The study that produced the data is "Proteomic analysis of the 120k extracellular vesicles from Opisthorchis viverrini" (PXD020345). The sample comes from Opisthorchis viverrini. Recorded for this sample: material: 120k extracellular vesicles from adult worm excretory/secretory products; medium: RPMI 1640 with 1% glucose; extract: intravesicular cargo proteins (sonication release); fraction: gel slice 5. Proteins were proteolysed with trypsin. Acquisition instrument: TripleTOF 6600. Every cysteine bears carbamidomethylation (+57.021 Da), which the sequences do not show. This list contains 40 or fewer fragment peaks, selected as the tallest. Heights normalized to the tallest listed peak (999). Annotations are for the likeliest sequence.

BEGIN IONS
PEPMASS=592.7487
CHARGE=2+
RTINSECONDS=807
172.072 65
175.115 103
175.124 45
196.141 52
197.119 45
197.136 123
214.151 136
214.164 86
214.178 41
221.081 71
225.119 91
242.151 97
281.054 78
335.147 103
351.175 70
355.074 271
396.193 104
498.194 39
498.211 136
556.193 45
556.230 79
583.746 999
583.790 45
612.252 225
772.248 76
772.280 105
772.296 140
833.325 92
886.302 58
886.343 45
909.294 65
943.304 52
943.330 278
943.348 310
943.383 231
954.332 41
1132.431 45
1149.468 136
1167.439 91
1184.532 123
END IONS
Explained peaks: 175.12 [y1 +R], 335.15 [y2 +C], 498.21 [y3 +Y], 612.25 [y4 +N], 772.28 [y5 +C], 943.35 [y7 +GN], 242.15 [b2 +QL], 225.12 [b2-NH3], 396.19 [b4-NH3], 833.33 [b7-NH3], 214.15 [a2], 583.75 [p-H2O^2], 172.07 [int GN]
Possible sequences:
1) QLGNCNYCR (99%)
Elemental formula: C46H73N17O16S2
Error: -2.9 ppm
Explained intensity: 51%
Backbone bonds with an ion: 6 of 8
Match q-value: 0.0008
Precursor neutral mass: 1183.483 Da
Order taken from the database: Q1-L2, G3-N4